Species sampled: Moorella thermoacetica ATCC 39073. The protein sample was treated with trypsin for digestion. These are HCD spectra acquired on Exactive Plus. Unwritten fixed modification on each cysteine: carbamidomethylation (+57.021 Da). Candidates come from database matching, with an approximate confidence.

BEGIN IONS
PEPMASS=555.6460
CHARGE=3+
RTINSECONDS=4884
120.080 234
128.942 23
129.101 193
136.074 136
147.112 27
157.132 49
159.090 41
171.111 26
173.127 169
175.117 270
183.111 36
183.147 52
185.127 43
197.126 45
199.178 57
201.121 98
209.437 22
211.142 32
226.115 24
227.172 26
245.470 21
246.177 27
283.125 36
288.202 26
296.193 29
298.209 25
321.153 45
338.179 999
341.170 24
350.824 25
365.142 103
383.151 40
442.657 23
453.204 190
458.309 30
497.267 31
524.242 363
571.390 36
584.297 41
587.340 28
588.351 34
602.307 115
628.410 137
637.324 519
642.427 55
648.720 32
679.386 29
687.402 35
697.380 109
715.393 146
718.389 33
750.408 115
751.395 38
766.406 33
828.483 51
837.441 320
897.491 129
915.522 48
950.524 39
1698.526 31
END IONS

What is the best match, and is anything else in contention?
1. DKLGTSILSILADYR: 98%

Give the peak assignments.
175.12 y1, 338.18 y2, 453.20 y3, 524.24 y4, 637.32 y5, 750.41 y6, 837.44 y7, 950.52 y8, 602.31 b6, 715.39 b7, 828.48 b8, 321.15 y2-17, 226.12 b2-18, 497.27 b5-18, 584.30 b6-18, 697.38 b7-18, 897.49 b9-18, 687.40 a7, 157.13 int. LA-28, 171.11 int. LG, 173.13 int. SI-28, 183.11 int. SI-18, 185.13 int. LA, 199.18 int. IL-28, 201.12 int. SI, 227.17 int. IL, 298.21 int. ILA, 136.07 imm Y

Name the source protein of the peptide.
Large ribosomal subunit protein uL10 (rplJ, Q2RFN7), residues 17 to 31 (shared; other genes: 1).